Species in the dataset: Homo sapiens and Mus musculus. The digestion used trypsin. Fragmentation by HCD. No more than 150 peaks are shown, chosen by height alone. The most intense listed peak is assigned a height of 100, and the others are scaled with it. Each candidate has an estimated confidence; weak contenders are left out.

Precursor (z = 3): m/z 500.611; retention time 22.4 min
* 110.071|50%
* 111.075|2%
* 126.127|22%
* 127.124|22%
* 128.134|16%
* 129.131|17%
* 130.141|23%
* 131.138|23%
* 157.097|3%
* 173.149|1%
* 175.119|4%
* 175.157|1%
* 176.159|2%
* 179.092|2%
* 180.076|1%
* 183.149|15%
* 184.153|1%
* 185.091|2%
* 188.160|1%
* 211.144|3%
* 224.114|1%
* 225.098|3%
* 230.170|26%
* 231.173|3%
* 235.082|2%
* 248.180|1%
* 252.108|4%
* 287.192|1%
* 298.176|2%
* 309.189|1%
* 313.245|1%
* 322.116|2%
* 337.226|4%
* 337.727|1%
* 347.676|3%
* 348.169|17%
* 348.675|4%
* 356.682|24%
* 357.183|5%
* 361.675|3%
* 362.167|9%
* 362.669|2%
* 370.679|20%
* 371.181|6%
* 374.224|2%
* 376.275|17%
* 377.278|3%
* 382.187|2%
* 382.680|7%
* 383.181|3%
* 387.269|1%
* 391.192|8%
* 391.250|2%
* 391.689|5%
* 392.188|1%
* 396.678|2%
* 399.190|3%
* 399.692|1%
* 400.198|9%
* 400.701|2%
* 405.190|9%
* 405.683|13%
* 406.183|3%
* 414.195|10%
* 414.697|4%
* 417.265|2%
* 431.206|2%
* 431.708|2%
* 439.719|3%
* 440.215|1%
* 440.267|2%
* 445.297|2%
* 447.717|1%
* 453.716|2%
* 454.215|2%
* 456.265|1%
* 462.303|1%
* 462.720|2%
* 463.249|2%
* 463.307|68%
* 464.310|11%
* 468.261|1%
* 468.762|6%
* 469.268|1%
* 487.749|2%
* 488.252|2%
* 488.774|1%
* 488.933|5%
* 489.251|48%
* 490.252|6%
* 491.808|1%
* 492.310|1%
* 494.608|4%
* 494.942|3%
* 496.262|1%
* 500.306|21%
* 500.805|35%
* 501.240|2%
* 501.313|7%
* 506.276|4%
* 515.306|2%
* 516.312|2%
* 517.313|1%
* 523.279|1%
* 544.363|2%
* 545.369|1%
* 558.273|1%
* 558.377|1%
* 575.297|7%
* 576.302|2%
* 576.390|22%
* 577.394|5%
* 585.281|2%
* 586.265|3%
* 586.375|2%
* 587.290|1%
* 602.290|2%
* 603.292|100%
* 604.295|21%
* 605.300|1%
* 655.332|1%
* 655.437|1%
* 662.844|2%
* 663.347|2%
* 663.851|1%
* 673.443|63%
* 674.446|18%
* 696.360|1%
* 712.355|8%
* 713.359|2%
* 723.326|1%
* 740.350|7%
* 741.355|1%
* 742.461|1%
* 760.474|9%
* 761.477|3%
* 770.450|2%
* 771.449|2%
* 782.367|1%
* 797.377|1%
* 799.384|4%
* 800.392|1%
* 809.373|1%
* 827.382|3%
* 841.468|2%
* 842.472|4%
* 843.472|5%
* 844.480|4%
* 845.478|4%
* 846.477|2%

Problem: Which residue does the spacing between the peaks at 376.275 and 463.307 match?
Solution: Observed 87.032, residue mass 87.032, matched to serine (S).

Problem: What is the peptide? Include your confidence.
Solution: [TMT6plex]-GSDNHSPISK[TMT6plex]
Estimated probability: 0.99
Lower-ranked matches: none close

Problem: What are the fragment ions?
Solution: 110.071 -> imm(H) | 111.075 -> imm(H) isotope | 126.127 -> tag reporter | 127.124 -> tag reporter | 128.134 -> tag reporter | 129.131 -> tag reporter | 130.141 -> tag reporter | 131.138 -> tag reporter | 157.097 -> internal SP-CO | 183.149 -> internal PI-CO | 184.153 -> internal PI-CO isotope | 185.091 -> internal SP | 211.144 -> internal PI | 224.114 -> internal NH-CO | 225.098 -> internal HS | 230.170 -> whole tag | 231.173 -> whole tag isotope | 252.108 -> internal NH | 287.192 -> b1 | 298.176 -> internal SPI | 337.226 -> y4 2+ | 337.727 -> y4 2+ isotope | 361.675 -> b5-H2O 2+ | 362.167 -> b5-NH3 2+ | 362.669 -> b5-NH3 2+ isotope | 370.679 -> b5 2+ | 371.181 -> b5 2+ isotope | 374.224 -> b2 | 376.275 -> y1 | 377.278 -> y1 isotope | 405.190 -> b6-H2O 2+ | 405.683 -> b6-NH3 2+ | 406.183 -> b6-NH3 2+ isotope | 414.195 -> b6 2+ | 414.697 -> b6 2+ isotope | 440.267 -> y6-H2O 2+ | 445.297 -> y2-H2O | 453.716 -> b7-H2O 2+ | 454.215 -> b7-H2O 2+ isotope | 462.720 -> b7 2+ | 463.307 -> y2 | 464.310 -> y2 isotope | 489.251 -> b3 | 490.252 -> b3 isotope | 494.608 -> precursor-H2O 3+ | 494.942 -> precursor-H2O 3+ isotope | 558.377 -> y3-H2O | 575.297 -> a4 | 576.302 -> a4 isotope | 576.390 -> y3 | 577.394 -> y3 isotope | 585.281 -> b4-H2O | 586.265 -> b4-NH3 | 603.292 -> b4 | 604.295 -> b4 isotope | 605.300 -> b4 2nd isotope | 655.437 -> y4-H2O | 673.443 -> y4 | 674.446 -> y4 isotope | 712.355 -> a5 | 713.359 -> a5 isotope | 723.326 -> b5-NH3 | 740.350 -> b5 | 741.355 -> b5 isotope | 742.461 -> y5-H2O | 760.474 -> y5 | 761.477 -> y5 isotope | 799.384 -> a6 | 800.392 -> a6 isotope | 809.373 -> b6-H2O | 827.382 -> b6

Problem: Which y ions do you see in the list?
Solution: y1, y2, y3, y4 and y5.

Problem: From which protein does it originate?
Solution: Contactin-1 (CNTN1, Q12860, Homo sapiens), residues 627 to 636 (not unique: other genes encoding it, 1).

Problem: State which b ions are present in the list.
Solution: b1, b2, b3, b4, b5, b6 and b7.